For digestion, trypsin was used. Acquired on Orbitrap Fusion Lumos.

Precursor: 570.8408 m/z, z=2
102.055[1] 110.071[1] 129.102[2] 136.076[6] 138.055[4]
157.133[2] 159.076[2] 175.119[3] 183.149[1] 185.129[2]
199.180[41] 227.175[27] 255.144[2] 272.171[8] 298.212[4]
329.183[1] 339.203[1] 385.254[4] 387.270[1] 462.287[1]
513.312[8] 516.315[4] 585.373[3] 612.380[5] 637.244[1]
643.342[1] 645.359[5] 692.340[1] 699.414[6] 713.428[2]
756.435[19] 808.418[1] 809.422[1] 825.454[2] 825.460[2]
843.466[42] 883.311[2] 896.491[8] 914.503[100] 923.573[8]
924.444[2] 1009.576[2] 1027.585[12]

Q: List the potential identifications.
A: ILASGSVQLPR
Confidence: confident, 99%

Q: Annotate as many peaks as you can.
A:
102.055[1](unknown) 110.071[1](unknown) 129.102[2](unknown) 136.076[6](unknown) 138.055[4](unknown)
157.133[2](int LA-CO) 159.076[2](int AS) 175.119[3](y1) 183.149[1](unknown) 185.129[2](int LA)
199.180[41](a2) 227.175[27](b2) 255.144[2](y2-NH3) 272.171[8](y2) 298.212[4](b3)
329.183[1](int LASG) 339.203[1](int QLP) 385.254[4](y3) 387.270[1](unknown) 462.287[1](unknown)
513.312[8](y4) 516.315[4](unknown) 585.373[3](unknown) 612.380[5](y5) 637.244[1](unknown)
643.342[1](unknown) 645.359[5](unknown) 692.340[1](unknown) 699.414[6](y6) 713.428[2](unknown)
756.435[19](unknown) 808.418[1](unknown) 809.422[1](unknown) 825.454[2](unknown) 825.460[2](y8-H2O)
843.466[42](y8) 883.311[2](unknown) 896.491[8](y9-H2O) 914.503[100](y9) 923.573[8](unknown)
924.444[2](unknown) 1009.576[2](y10-H2O) 1027.585[12](y10)

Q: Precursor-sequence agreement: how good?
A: The expected m/z is 570.8404, making the error +0.7 ppm.

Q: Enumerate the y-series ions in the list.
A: y1, y2, y3, y4, y5, y6, y8, y9 and y10.

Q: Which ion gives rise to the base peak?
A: That's y9 at m/z 914.503, in other words the last 9 residues (ASGSVQLPR), charge 1+.